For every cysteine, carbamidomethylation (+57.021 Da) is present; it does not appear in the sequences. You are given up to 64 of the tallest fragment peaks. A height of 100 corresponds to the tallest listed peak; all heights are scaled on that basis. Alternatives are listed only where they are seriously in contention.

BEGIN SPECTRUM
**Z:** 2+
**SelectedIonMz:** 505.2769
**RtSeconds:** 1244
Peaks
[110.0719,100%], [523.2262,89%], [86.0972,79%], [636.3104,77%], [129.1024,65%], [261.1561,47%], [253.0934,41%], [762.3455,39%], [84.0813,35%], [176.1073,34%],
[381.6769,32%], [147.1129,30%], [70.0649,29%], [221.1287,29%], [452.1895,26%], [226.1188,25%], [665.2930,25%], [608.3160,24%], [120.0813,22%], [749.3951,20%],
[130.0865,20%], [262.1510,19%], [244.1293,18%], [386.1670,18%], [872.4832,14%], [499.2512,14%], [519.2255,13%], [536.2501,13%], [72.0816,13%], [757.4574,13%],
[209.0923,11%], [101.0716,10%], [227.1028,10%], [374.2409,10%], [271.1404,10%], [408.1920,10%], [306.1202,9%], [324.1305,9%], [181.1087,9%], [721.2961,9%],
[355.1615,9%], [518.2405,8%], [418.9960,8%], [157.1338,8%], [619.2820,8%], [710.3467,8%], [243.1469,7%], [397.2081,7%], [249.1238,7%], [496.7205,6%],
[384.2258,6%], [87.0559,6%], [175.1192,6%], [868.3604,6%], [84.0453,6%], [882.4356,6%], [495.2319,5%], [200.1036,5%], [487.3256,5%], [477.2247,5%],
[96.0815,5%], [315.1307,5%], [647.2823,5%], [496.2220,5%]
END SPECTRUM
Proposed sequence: HDAQALINK
Confidence: 80%
Other possibilities: HDAQALLNK [15%]
Measured neutral mass: 1008.539 Da
Fragment matches (top candidate): imm. Q-NH3 84.0453 | imm. K-NH3 84.0813 | imm. L/I 86.0972 | imm. N 87.0559 | imm. Q 101.0716 | imm. H 110.0719 | y1-H2O 129.1024 | y1-NH3 130.0865 | y1 147.1129 | int. AQ 200.1036 | y2-H2O 243.1469 | y2-NH3 244.1293 | b2 253.0934 | y2 261.1561 | int. AQA 271.1404 | b3-H2O 306.1202 | int. DAQ 315.1307 | b3 324.1305 | y3 374.2409 | int. AQAL 384.2258 | int. DAQA 386.1670 | b4 452.1895 | y4 487.3256 | a5 495.2319 | b5 523.2262 | a6 608.3160 | b6-NH3 619.2820 | b6 636.3104 | b7 749.3951 | y7 757.4574 | y8 872.4832
Probably mixed in: FTPEQCTK (2+), giving b2 249.1238 | y3 408.1920 | y4 536.2501 | y5 665.2930 | y6 762.3455

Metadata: Recorded for this sample: organism: Treponema phagedenis; material: cell pellet. Proteins were cut into peptides with trypsin. Recorded on Q Exactive.